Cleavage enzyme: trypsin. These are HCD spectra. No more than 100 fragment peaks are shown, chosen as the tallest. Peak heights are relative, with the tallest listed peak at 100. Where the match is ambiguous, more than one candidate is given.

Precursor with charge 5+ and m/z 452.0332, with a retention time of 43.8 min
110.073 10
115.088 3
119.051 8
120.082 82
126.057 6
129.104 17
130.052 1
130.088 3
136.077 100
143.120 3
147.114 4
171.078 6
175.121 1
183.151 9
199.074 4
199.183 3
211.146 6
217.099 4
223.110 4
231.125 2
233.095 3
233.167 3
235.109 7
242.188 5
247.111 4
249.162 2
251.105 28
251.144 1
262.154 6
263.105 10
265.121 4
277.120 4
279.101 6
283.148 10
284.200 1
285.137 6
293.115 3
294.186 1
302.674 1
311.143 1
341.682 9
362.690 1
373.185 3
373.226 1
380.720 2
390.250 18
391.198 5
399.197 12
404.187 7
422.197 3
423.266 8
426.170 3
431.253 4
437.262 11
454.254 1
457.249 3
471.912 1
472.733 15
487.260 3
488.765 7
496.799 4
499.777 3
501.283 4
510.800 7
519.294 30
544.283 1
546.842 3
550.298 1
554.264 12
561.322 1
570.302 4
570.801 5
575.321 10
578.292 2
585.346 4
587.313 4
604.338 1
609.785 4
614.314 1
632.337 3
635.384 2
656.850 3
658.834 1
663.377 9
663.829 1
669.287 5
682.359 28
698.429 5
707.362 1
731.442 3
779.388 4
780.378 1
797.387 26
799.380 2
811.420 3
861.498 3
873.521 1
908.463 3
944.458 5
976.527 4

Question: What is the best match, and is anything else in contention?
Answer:
- LKHFHPLFEYFDYESRK (confidence 99%)

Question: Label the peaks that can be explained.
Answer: Imm-H at 110.07; Imm-F at 120.08; y1-18 at 129.10; y1-17 at 130.09; Imm-Y at 136.08; y1 at 147.11; int. PL-28 at 183.15; int. PL at 211.15; int. FD-28 at 235.11; b2 at 242.19; int. DY-28 at 251.11; y4-18(2+) at 251.14; int. FD at 263.11; int. EY-28 at 265.12; int. FE at 277.12; int. DY at 279.10; int. YF-28 at 283.15; int. HF at 285.14; int. EY at 293.12; int. YF at 311.14; y5(2+) at 341.68; int. ESR at 373.19; y3-17 at 373.23; b6(2+) at 380.72; y3 at 390.25; y6(2+) at 399.20; int. HFH at 422.20; int. YFD at 426.17; b7(2+) at 437.26; y7(2+) at 472.73; b11(3+) at 487.26; y4-18 at 501.28; b8(2+) at 510.80; y4 at 519.29; int. KHFH at 550.30; y8(2+) at 554.26; b9(2+) at 575.32; y9-18(2+) at 609.79; a5 at 635.38; b10(2+) at 656.85; b5 at 663.38; y5 at 682.36; b12-17(2+) at 779.39; y6 at 797.39; b7 at 873.52; y7 at 944.46

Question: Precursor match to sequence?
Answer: The error is +5.9 ppm, given a calculated m/z of 452.0306.

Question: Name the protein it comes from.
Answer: Vacuolar protein sorting-associated protein 35 (VPS35, Q96QK1), residues 418 to 434.